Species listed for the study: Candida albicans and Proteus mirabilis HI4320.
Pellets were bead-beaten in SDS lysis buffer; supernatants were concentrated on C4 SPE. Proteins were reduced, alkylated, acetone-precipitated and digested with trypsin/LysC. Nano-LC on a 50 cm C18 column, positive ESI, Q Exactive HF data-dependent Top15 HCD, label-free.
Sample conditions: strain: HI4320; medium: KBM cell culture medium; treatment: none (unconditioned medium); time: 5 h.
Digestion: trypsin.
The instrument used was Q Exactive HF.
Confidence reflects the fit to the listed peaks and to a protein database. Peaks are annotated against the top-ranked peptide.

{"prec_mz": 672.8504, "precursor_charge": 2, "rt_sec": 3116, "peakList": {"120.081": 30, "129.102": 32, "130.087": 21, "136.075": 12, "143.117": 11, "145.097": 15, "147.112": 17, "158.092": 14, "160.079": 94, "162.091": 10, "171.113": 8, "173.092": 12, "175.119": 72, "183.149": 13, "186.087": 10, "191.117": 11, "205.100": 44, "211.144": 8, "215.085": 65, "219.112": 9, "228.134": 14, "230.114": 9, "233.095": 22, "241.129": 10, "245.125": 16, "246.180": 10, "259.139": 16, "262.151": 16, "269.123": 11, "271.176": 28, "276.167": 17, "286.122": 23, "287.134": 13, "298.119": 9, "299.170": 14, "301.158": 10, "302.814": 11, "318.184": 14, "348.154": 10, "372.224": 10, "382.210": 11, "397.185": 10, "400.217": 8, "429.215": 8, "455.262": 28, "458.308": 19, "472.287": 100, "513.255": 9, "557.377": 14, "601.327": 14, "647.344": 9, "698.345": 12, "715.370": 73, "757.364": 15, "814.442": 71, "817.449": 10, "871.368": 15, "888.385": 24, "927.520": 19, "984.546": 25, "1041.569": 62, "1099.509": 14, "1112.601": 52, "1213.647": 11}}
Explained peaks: 175.119 is y1 +R; 262.151 is y2 +S; 472.287 is y4 +PI; 601.327 is y5 +E; 715.370 is y6 +N; 814.442 is y7 +V; 927.520 is y8 +L; 984.546 is y9 +G; 1041.569 is y10 +G; 1112.601 is y11 +A; 1213.647 is y12 +T; 233.095 is b2 +MT; 158.092 is y1-17; 245.125 is y2-17; 455.262 is y4-17; 698.345 is y6-17; 215.085 is b2-18; 286.122 is b3-18; 513.255 is b6-18; 205.100 is a2; 143.117 is internal GL-28; 145.097 is internal TA-28; 171.113 is internal GL; 173.092 is internal TA; 183.149 is internal PI-28; 186.087 is internal AGG; 211.144 is internal PI; 228.134 is internal GGL; 230.114 is internal TAG; 287.134 is internal TAGG; 299.170 is internal AGGL
Top candidate: MTAGGLVNEPISR (99%)
Chemical formula: C56H97N17O19S | Calculated mass: 1343.6867 Da | Precursor mass error: -0.4 ppm | Bonds covered: 11 of 12 | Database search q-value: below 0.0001 | Protein's organism: Proteus mirabilis | Residues the ladder does not order: P10-I11